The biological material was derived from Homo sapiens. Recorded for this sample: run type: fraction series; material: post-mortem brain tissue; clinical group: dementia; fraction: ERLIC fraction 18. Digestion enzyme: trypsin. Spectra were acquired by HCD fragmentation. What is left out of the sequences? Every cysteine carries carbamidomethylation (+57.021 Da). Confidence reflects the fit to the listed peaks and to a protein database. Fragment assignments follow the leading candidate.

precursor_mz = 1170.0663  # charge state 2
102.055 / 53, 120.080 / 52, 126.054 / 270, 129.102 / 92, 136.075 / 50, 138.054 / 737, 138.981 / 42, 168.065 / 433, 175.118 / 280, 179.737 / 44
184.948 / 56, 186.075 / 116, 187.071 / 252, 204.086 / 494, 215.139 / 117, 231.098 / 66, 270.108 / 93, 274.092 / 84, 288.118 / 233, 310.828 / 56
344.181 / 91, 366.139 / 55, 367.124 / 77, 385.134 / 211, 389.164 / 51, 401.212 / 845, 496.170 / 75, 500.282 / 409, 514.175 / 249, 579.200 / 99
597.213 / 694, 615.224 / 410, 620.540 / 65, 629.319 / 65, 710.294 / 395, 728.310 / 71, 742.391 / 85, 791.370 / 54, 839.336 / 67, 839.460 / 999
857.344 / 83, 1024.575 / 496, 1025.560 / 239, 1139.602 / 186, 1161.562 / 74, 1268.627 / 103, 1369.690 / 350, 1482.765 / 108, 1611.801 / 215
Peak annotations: 175.118: y1 +R, 401.212: y3 +PE, 500.282: y4 +V, 629.319: y5 +E, 839.460: y7 +PL, 1024.575: y9 +GK, 1139.602: y10 +D, 1369.690: y12 +TE, 1482.765: y13 +L, 1611.801: y14 +E, 385.134: b4, 514.175: b5 +E, 615.224: b6 +T, 728.310: b7 +I, 857.344: b8 +E, 367.124: b4-H2O, 496.170: b5-H2O, 597.213: b6-H2O, 710.294: b7-H2O, 839.336: b8-H2O, 187.071: GE internal, 215.139: TI internal, 231.098: ET internal, 270.108: TGE-H2O internal, 288.118: TGE internal, 344.181: ETI internal, 389.164: TGET internal, 102.055: imm E
Proposed peptide: [Gln->pyro-Glu]-QDTGETIELTEDGKPLEVPER (0.99)
Modified residues: cyclisation to pyroglutamate on the N-terminus; Precursor mass error: +0.2 ppm; Share of listed intensity explained: 69%; Precursor neutral mass: 2338.118 Da